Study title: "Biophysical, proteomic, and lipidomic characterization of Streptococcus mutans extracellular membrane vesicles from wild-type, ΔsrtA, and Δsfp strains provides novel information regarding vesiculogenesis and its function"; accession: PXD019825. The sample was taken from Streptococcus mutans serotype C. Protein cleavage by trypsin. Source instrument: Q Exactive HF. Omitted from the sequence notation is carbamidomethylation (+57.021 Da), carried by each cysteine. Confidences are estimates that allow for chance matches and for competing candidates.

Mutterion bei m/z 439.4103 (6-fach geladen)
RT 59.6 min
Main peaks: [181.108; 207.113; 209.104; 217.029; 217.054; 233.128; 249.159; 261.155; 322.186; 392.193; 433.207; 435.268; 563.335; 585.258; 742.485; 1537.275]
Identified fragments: 261.155 = y2, 433.207 = y4, 209.104 = b2, 322.186 = b3, 435.268 = b4, 181.108 = a2
Ranked matches:
  AHIILPYHIKLDQLQEASKGDNK (tentative)